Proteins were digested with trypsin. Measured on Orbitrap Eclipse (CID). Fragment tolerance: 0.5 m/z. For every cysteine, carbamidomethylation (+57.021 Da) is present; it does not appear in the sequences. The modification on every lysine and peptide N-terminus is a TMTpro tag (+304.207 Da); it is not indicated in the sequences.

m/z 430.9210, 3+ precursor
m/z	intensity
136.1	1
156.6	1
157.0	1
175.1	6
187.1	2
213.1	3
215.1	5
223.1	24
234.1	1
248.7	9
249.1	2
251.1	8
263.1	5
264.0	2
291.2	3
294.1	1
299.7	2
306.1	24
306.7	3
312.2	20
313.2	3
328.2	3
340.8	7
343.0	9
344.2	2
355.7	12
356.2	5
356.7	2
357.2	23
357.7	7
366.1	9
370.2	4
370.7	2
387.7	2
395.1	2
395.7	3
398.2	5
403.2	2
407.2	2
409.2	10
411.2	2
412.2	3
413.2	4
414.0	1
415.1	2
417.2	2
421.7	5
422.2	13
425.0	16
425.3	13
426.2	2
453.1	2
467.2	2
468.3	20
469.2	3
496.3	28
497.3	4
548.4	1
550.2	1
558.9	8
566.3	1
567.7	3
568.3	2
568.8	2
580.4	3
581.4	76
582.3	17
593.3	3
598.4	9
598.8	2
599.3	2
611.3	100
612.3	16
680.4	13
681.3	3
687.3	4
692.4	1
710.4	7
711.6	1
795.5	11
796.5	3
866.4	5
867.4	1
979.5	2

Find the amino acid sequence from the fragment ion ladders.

Neutral mass 1289.741 Da (precursor m/z 430.9210, 3+).

Starting from water plus a proton (19.018), the y series reads from the C-terminus:
y1 175.1: +156.1 = R
y2 312.2: +137.1 = H
y3 425.3: +113.1 = L/I
y4 496.3: +71.0 = A
y5 611.3: +115.0 = D
y6 710.4: +99.1 = V
Interval from the last y ion to the full peptide (MH+): 580.3 = a gap that fits E + F, or E + M(+15.99), or L/I + Y, after taking off the terminal +304.21 (order open)

Beginning at a proton (1.007), read the b ions from the N-terminus:
b1 468.3: +467.3 = Y with the terminal +304.21
b2 581.4: +113.1 = L/I
b3 680.4: +99.0 = V
b4 795.5: +115.1 = D
b5 866.4: +70.9 = A
End of the b ladder to MH+ - H2O: 406.3 = a gap, not read here

With a calculated mass of 1289.742 Da, YLVDALHR is the matched peptide. Caveat: nothing in these steps tells L from I.

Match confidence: 99%
Peak identities: y5 (611.3), b2 (581.4), y4 (496.3), y5²⁺ (306.1), b1 (468.3), y2 (312.2), b2 isotope (582.3), y5 isotope (612.3), y3 (425.3), b3 (680.4), y6²⁺ (355.7), b4 (795.5), y4²⁺ (248.7), b7²⁺ (558.9), y6 (710.4), y1 (175.1), b5 (866.4), b4²⁺ (398.2), y4 isotope (497.3), b1 isotope (469.2), y3²⁺ (213.1), y5-H2O (593.3), b4 isotope (796.5), b3 isotope (681.3), y7²⁺ (412.2), y3 isotope (426.2), y6 isotope (711.6), b5 isotope (867.4)